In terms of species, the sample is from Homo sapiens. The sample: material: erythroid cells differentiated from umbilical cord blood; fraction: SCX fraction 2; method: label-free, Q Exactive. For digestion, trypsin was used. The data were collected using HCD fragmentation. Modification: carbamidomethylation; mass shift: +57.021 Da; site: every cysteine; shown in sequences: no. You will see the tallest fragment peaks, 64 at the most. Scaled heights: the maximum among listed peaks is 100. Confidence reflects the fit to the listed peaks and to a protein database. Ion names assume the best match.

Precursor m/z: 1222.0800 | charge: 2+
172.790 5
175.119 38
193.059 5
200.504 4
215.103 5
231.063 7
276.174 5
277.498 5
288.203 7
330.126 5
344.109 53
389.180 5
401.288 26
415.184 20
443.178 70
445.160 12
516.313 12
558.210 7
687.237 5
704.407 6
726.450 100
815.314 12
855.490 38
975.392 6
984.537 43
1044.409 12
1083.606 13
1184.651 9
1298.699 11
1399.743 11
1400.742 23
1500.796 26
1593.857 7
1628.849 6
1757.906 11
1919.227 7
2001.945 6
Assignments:
* 175.119 = y(1)
* 288.203 = y(2)
* 401.288 = y(3)
* 516.313 = y(4)
* 726.450 = y(6)
* 855.490 = y(7)
* 984.537 = y(8)
* 1083.606 = y(9)
* 1184.651 = y(10)
* 1298.699 = y(11)
* 1399.743 = y(12)
* 1500.796 = y(13)
* 1628.849 = y(14)
* 815.314 = b(7)
* 215.103 = int. DV
* 231.063 = int. DD
Possible identities:
1. (+43.01)-ADDVDQQQTTNTVEEPLDLIR: 99%
Protein: U6 snRNA-associated Sm-like protein LSm3 (LSM3, P62310)
Position in protein: 2-22
Protein's organism: Homo sapiens
Order taken from the database: A1-Q7, P16-L17